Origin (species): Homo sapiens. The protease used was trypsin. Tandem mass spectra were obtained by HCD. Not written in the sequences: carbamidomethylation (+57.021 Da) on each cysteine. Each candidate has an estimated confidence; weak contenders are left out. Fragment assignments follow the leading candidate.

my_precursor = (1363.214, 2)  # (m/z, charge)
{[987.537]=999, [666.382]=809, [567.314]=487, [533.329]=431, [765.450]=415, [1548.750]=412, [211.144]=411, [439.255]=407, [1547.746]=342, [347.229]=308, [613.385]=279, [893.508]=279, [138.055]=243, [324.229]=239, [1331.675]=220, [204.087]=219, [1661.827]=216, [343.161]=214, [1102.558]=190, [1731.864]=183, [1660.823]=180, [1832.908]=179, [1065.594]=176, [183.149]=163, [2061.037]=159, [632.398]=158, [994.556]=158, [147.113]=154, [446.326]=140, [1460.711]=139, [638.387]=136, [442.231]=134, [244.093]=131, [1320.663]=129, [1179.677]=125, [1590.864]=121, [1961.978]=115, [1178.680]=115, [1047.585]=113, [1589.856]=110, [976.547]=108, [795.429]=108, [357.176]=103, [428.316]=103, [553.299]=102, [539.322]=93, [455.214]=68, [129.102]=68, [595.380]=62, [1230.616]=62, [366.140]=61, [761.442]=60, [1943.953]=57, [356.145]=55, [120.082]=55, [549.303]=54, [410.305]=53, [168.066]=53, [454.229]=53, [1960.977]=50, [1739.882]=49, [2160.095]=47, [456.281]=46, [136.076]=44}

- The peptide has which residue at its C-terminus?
  Lysine [K].

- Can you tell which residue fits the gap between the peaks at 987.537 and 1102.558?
  A residue mass of 115.027, that of aspartate (D), matches the observed gap of 115.021.

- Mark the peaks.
  147.11 y1
347.23 y3
533.33 y5
632.40 y6
761.44 y7
987.54 y9
1102.56 y10
1230.62 y11
1331.68 y12
1460.71 y13
1547.75 y14
1660.82 y15
1731.86 y16
1832.91 y17
1960.98 y18
211.14 b2
324.23 b3
439.26 b4
567.31 b5
666.38 b6
765.45 b7
893.51 b8
994.56 b9
1065.59 b10
1178.68 b11
129.10 y1-H2O
1943.95 y18-NH3
549.30 b5-H2O
976.55 b9-H2O
1047.59 b10-H2O
183.15 a2
539.32 a5
638.39 a6
244.09 internal DQ
343.16 internal DQV
356.15 internal PEE
357.18 internal IDQ
442.23 internal DQVV
455.21 internal PEEV
1179.68 b11 iso1
1548.75 y14 iso1
1661.83 y15 iso1
1961.98 y18 iso1

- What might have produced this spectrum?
  PLIDQVVQTALSETQDPEEVSVTVK, 0.99

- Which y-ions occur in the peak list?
  y1, y3, y5, y6, y7, y9, y10, y11, y12, y13, y14, y15, y16, y17 and y18.

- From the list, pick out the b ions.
  b2, b3, b4, b5, b6, b7, b8, b9, b10 and b11.

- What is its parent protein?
  Clathrin heavy chain 1 (CLTC, Q00610), residues 969 to 993.

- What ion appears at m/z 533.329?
  m/z 533.329 = y5; the last 5 residues (SVTVK), charge 1+.